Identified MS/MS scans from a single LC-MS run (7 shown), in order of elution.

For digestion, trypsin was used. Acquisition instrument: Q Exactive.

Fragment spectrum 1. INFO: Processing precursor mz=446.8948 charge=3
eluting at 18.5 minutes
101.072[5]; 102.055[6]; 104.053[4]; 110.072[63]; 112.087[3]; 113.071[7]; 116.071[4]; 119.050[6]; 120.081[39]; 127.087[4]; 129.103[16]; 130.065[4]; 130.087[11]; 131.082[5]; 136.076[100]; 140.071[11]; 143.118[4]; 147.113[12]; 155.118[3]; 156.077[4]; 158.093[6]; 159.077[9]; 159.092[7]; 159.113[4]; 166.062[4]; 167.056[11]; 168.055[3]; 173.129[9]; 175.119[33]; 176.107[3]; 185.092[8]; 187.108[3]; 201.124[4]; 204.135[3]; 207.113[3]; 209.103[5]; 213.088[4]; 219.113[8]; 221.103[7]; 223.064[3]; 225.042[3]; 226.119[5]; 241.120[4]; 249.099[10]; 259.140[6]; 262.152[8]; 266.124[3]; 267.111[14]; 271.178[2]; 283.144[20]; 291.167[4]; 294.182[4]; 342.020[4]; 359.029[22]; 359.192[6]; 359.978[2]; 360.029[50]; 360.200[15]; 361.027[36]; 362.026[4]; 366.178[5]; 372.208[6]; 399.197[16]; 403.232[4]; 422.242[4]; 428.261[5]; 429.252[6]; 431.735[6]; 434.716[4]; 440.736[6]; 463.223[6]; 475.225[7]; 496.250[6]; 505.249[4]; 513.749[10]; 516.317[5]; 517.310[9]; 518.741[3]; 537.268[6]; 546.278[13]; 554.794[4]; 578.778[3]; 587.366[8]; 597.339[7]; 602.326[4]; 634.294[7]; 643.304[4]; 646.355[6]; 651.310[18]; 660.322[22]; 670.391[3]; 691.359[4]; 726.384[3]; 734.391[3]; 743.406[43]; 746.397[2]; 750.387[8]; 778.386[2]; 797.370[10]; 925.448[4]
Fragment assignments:
- y1, 175.119
- y4, 517.310
- y5, 646.355
- y6, 743.406
- y6^2, 372.208
- y7^2, 440.736
- y9^2, 554.794
- y1-NH3, 158.093
- y2-NH3, 271.178
- y6-NH3, 726.384
- y7-H2O^2, 431.735
- y8-H2O^2, 496.250
- y9-NH3^2, 546.278
- b2-H2O, 213.088
- a1, 102.055
- int VEH, 366.178
- Imm-Q, 101.072
- Imm-H, 110.072
- Imm-R-NH3, 112.087
Candidate: ETVEHPETQLR - 99%
Mass error: +3.8 ppm | Bond coverage: 6 of 10

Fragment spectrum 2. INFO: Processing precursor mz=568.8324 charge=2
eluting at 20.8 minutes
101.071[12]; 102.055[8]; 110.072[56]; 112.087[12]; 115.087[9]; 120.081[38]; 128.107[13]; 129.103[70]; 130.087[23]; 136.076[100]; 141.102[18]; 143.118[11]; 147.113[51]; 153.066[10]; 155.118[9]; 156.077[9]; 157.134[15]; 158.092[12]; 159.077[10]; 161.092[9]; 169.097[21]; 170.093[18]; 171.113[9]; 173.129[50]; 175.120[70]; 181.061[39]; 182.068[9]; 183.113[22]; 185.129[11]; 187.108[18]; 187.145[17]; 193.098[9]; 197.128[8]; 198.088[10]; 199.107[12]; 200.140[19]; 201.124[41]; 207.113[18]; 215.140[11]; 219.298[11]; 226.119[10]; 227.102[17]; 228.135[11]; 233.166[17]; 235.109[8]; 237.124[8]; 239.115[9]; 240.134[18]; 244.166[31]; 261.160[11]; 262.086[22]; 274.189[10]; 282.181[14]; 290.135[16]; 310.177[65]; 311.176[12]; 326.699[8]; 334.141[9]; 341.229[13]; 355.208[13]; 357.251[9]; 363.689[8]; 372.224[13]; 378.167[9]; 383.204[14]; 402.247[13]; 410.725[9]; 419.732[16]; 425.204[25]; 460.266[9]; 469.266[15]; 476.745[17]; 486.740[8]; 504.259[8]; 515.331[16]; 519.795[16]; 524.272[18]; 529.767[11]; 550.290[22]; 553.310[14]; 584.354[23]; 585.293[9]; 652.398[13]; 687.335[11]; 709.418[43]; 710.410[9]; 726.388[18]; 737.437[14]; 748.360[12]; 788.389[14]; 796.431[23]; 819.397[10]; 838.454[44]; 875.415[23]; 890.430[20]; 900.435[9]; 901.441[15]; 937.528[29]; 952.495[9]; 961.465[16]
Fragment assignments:
- y1, 175.120
- y6, 584.354
- y8, 796.431
- b2, 185.129
- b3, 341.229
- b5, 553.310
- b7, 737.437
- y1-NH3, 158.092
- y4-NH3, 383.204
- a2, 157.134
- Imm-R-NH3, 112.087
Candidate: IARPDALPGAR - 90%
Mass error: +3.6 ppm | Bond coverage: 5 of 10
Another precursor seems to contribute: NM(ox)STYVDYK, 2+, precursor 568.75. Ions: y1 147.113, b2 262.086, y2 310.177, y3 425.204, y4 524.272, y5 687.335, y6 788.389, y7 875.415

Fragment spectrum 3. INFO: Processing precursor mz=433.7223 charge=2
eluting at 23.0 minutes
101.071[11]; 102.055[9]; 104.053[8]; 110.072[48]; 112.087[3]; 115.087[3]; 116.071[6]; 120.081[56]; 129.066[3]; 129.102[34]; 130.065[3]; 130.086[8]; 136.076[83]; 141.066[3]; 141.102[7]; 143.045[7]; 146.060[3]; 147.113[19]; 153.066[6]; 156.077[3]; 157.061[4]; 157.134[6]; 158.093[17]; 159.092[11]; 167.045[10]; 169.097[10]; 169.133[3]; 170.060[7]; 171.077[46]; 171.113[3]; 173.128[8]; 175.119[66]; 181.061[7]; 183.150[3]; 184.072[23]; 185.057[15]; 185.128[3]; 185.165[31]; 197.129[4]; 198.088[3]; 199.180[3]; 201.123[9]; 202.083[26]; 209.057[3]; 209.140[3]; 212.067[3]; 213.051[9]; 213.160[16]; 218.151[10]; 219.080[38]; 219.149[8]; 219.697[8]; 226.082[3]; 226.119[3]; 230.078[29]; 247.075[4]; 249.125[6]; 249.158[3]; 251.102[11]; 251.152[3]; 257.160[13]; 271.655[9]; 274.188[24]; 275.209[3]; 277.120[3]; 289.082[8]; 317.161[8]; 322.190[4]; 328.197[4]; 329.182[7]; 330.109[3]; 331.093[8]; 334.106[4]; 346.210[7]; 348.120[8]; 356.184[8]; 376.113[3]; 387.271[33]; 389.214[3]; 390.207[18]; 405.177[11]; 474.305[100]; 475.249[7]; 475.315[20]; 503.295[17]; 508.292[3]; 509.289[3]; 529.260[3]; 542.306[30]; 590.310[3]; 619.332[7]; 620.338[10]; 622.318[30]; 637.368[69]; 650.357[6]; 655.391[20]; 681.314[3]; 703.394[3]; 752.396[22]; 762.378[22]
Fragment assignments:
- y1, 175.119
- y2, 274.188
- y3, 387.271
- y4, 474.305
- y5, 637.368
- y6, 752.396
- b2, 230.078
- y1-NH3, 158.093
- y2-NH3, 257.160
- y5-NH3, 620.338
- b2-H2O, 212.067
- b2-NH3, 213.051
- b3-NH3, 376.113
- a2, 202.083
- Imm-R-NH3, 112.087
- Imm-Y, 136.076
Candidate: NDYSLVR - 99%
Mass error: +0.8 ppm | Bond coverage: 6 of 6

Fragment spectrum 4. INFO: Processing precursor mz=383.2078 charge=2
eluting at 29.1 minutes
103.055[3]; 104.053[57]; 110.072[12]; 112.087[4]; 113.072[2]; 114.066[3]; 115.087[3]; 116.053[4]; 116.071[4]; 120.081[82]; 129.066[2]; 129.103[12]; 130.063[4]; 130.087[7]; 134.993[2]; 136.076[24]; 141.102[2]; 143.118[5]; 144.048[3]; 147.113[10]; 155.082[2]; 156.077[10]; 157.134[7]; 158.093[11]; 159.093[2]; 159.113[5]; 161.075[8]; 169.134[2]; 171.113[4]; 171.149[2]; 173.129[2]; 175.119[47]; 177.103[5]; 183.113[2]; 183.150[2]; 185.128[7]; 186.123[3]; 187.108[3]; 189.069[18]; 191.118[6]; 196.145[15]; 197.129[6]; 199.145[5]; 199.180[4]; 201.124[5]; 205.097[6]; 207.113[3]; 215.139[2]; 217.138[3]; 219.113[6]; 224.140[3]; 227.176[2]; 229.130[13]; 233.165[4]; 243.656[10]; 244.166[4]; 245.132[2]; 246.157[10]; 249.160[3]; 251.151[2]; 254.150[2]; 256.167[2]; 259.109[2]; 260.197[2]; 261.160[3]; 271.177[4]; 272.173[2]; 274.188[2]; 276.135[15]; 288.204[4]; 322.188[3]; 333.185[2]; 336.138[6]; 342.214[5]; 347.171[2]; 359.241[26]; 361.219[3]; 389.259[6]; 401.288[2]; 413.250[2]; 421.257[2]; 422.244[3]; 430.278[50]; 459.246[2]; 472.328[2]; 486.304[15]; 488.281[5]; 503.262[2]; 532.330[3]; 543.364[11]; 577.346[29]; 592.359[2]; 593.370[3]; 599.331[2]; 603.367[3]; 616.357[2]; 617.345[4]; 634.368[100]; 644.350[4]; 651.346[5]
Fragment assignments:
- y1, 175.119
- y2, 246.157
- y3, 359.241
- y4, 430.278
- y5, 577.346
- y6, 634.368
- b2, 189.069
- b3, 336.138
- y1-NH3, 158.093
- y2-NH3, 229.130
- y3-NH3, 342.214
- y4-NH3, 413.250
- y6-NH3, 617.345
- a2, 161.075
- int AI-CO, 157.134
- int GF-CO, 177.103
- int AI, 185.128
- int FA-CO, 191.118
- int GF, 205.097
- int FA, 219.113
- int AIA, 256.167
- int GFA, 276.135
- Imm-M, 104.053
- Imm-R-NH3, 112.087
- Imm-F, 120.081
Candidate: MGFAIAR - 99%
Mass error: +0.9 ppm | Bond coverage: 6 of 6

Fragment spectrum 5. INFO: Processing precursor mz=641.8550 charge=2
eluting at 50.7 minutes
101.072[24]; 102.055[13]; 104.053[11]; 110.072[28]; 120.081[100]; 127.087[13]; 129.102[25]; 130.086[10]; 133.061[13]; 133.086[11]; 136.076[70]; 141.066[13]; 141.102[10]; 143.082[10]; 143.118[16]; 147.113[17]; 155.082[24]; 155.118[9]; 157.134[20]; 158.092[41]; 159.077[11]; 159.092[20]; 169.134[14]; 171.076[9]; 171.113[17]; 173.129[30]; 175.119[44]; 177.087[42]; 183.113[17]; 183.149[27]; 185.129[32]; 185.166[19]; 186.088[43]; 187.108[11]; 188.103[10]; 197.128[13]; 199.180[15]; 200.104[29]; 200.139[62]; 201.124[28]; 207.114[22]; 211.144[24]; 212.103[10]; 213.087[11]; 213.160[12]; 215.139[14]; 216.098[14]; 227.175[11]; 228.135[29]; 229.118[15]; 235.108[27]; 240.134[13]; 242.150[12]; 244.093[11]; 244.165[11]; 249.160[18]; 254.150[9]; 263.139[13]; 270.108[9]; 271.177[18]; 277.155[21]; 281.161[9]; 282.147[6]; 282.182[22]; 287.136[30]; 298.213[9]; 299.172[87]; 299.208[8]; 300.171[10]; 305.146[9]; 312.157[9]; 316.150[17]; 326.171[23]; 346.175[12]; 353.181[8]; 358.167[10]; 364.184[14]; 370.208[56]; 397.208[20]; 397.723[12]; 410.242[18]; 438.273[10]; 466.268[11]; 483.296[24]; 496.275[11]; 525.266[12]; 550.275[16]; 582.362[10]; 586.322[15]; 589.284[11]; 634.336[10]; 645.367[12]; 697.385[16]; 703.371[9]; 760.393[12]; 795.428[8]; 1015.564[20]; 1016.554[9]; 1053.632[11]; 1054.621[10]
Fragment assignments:
- y2, 177.087
- y3, 305.146
- y6, 586.322
- b2, 186.088
- b3, 299.172
- b4, 370.208
- b5, 483.296
- b6, 582.362
- b7, 697.385
- y2-H2O, 159.077
- y3-H2O, 287.136
- b3-H2O, 281.161
- b3-NH3, 282.147
- b4-NH3, 353.181
- b5-NH3, 466.268
- a2, 158.092
- a3, 271.177
- int PLA, 282.182
- int LAL, 298.213
- int VDP, 312.157
- int DPL, 326.171
- int DPLA, 397.208
- int PLAQ, 410.242
- Imm-Q, 101.072
Candidate: NALALVDPLAQSA - 99%
Mass error: +2.0 ppm | Bond coverage: 8 of 12

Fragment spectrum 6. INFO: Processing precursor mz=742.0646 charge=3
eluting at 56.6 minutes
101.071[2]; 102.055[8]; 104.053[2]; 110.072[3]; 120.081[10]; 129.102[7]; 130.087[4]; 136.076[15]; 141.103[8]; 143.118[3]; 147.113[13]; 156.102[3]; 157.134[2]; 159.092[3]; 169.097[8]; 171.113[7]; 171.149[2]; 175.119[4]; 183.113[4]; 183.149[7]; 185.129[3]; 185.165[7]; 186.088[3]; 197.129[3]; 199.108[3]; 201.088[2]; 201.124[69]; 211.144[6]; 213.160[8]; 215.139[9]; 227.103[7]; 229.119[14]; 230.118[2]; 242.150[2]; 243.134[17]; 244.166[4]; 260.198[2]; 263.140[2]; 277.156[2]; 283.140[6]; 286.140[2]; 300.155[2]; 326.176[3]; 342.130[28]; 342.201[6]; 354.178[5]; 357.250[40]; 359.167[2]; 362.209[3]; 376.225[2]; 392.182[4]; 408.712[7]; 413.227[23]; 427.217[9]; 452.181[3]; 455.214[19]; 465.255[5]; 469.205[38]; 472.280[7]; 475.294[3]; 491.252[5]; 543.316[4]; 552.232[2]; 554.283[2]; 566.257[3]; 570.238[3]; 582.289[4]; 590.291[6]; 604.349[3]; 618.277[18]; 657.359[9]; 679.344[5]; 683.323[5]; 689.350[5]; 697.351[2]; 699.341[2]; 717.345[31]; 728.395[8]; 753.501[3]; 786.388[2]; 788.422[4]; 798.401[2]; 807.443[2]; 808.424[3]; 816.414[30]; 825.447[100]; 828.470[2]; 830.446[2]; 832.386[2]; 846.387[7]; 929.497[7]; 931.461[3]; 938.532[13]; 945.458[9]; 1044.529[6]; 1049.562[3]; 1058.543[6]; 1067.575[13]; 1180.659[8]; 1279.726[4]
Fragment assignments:
- y1, 147.113
- y2, 260.198
- y3, 357.250
- y4, 472.280
- y5, 543.316
- y6, 657.359
- y7, 728.395
- y8, 825.447
- y8^2, 413.227
- y9, 938.532
- y10, 1067.575
- y11, 1180.659
- y12, 1279.726
- b2, 229.119
- b4, 455.214
- b5, 570.238
- b6, 683.323
- b7, 846.387
- b8, 945.458
- b9, 1044.529
- y1-H2O, 129.102
- y1-NH3, 130.087
- y8-H2O, 807.443
- y8-NH3, 808.424
- y10-H2O, 1049.562
- b5-H2O, 552.232
- a2, 201.124
- a4, 427.217
- int PA-CO, 141.103
- int PA, 169.097
- int LP-CO, 183.149
- int VI-CO, 185.165
- int AN, 186.088
- int PE-CO, 199.108
- int LP, 211.144
- int VI, 213.160
- int IE-CO, 215.139
- int PE, 227.103
- int IE, 243.134
- int YV, 263.140
- int IY, 277.156
- int PAN, 283.140
- int PED, 342.130
- int VIE, 342.201
- int PANA, 354.178
- int YVV, 362.209
- int IYV, 376.225
- int DIY, 392.182
- int PANAD, 469.205
- int IYVV, 475.294
- int DIYV, 491.252
- int PANADP, 566.257
- int PEDIY, 618.277
- int PEDIYV, 717.345
- Imm-E, 102.055
- Imm-Y, 136.076
Candidate: DLPEDIYVVIEIPANADPIK - 99%
Mass error: +2.0 ppm | Bond coverage: 17 of 19

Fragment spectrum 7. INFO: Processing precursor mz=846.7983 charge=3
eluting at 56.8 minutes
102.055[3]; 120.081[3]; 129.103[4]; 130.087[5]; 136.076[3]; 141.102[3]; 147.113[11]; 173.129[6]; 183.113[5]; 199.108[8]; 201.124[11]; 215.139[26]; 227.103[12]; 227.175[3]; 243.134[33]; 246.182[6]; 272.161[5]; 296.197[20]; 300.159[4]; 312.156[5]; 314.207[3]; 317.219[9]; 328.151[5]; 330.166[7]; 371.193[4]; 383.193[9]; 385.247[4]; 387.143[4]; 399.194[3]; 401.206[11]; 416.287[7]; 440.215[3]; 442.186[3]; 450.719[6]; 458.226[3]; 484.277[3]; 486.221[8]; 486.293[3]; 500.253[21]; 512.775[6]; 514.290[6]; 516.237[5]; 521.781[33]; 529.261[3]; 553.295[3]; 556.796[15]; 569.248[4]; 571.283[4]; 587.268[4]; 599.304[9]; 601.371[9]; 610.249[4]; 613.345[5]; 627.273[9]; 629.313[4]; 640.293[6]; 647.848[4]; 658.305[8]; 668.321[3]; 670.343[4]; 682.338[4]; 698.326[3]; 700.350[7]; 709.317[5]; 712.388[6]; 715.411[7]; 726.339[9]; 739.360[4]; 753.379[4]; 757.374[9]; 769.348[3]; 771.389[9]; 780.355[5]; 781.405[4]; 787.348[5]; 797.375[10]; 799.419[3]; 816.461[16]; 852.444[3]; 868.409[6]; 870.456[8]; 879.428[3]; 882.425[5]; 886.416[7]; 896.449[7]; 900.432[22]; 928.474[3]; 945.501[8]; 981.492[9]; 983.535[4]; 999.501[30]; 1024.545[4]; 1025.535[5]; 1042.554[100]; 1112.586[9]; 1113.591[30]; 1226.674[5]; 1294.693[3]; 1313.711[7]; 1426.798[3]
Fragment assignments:
- y1, 147.113
- y2, 246.182
- y3, 317.219
- y4, 416.287
- y6, 601.371
- y7, 715.411
- y8, 816.461
- y9, 945.501
- y10, 1042.554
- y10^2, 521.781
- y11, 1113.591
- y12, 1226.674
- y13, 1313.711
- y14, 1426.798
- b2, 243.134
- b3, 330.166
- b4, 401.206
- b5, 514.290
- b6, 629.313
- b7, 700.350
- b8, 771.389
- b9, 900.432
- b10, 999.501
- b11, 1112.586
- y1-H2O, 129.103
- y1-NH3, 130.087
- y9-NH3, 928.474
- y10-H2O, 1024.545
- y10-NH3, 1025.535
- y10-H2O^2, 512.775
- b3-H2O, 312.156
- b4-H2O, 383.193
- b7-H2O, 682.338
- b8-H2O, 753.379
- b9-H2O, 882.425
- b10-H2O, 981.492
- b13-H2O, 1294.693
- a2, 215.139
- a5, 486.293
- int LS-CO, 173.129
- int LS-H2O, 183.113
- int PE-CO, 199.108
- int LS, 201.124
- int PE, 227.103
- int IL, 227.175
- int SAI, 272.161
- int ILS-H2O, 296.197
- int ILS, 314.207
- int PET, 328.151
- int AIDA, 371.193
- int LSLA, 385.247
- int PETNGQ, 627.273
- Imm-E, 102.055
Candidate: IESAIDAAEVILSLAPETNGQVAVK - 99%
Mass error: +5.6 ppm | Bond coverage: 22 of 24